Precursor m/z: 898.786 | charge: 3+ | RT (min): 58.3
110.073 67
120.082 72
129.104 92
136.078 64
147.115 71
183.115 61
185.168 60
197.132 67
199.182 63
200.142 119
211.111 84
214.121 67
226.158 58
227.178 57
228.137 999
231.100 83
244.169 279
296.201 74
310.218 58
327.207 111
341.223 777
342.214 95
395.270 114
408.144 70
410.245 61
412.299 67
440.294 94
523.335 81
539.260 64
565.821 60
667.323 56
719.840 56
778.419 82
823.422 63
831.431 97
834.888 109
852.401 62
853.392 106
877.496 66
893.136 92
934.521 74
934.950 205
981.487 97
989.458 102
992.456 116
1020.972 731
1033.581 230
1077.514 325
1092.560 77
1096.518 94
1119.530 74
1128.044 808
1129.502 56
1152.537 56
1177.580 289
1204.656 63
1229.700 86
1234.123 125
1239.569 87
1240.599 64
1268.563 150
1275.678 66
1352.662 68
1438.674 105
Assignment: INLVTLGDSLTEGIGDDKGEQGYSGR - 90%
Elemental formula: C113H184N32O44; Matched intensity: 66%; Bonds covered: 15 of 25; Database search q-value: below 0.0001; Measured neutral mass: 2693.336 Da; Residues the ladder does not order: I1-N2, S9-L10, T11-E12, G13-I14, G15-D16, G19-E20, G22-R26
Fragment ions:
m/z 136.08: imm. Y
m/z 200.14: a2
m/z 211.11: b2-17
m/z 228.14: b2
m/z 231.10: internal TE
m/z 327.21: internal NLV
m/z 341.22: b3
m/z 412.30: a4
m/z 440.29: b4
m/z 523.34: b5-18
m/z 539.26: y5
m/z 667.32: y6
m/z 719.84: y14^2
m/z 834.89: y16^2
m/z 853.39: y8
m/z 934.95: y18^2
m/z 981.49: y9
m/z 992.46: y19^2
m/z 1020.97: y20^2
m/z 1077.51: y21^2
m/z 1096.52: y10
m/z 1119.53: y22-17^2
m/z 1128.04: y22^2
m/z 1177.58: y23^2
m/z 1234.12: y24^2
m/z 1268.56: y12
m/z 1438.67: y14

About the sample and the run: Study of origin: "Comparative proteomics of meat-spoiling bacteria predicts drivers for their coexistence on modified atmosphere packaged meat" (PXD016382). Experimental condition: material: bacterial cells; medium: meat simulation medium; time: exponential growth phase. Digestion was done with trypsin. The instrument was Q Exactive HF-X, and the fragmentation method was HCD.